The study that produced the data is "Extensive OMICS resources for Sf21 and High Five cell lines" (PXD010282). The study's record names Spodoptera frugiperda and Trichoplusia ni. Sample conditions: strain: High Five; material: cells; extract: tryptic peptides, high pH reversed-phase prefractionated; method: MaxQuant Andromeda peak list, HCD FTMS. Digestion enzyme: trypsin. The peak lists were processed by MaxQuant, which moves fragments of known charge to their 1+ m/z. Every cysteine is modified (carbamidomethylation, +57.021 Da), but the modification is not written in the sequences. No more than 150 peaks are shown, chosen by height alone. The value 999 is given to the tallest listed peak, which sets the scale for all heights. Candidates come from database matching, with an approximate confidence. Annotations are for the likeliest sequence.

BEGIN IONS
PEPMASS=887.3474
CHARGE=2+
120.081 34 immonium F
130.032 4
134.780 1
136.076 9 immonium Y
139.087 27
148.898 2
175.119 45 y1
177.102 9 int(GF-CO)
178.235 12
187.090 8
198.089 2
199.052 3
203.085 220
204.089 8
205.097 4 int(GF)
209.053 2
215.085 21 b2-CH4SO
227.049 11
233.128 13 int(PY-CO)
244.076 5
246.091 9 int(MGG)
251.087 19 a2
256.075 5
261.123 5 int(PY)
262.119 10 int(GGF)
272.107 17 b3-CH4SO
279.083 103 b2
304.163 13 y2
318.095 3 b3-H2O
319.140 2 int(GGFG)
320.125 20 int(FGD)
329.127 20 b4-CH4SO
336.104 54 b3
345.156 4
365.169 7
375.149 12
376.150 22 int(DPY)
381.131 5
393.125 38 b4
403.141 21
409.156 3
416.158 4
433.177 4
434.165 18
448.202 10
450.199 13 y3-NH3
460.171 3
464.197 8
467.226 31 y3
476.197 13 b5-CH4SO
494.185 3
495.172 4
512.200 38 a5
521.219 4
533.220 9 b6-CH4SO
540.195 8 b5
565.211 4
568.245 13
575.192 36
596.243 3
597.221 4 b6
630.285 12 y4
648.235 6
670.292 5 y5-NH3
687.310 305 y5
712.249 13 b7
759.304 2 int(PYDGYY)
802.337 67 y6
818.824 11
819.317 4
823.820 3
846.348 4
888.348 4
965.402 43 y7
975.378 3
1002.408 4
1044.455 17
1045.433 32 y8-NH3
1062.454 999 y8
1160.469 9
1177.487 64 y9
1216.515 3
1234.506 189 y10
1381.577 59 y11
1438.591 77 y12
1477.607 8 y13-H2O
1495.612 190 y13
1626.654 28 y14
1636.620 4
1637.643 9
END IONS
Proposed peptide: M[+15.9949]MGGFGDPYDGYYER [80%] or MM[+15.9949]GGFGDPYDGYYER [15%]
Observed mass: 1772.680 Da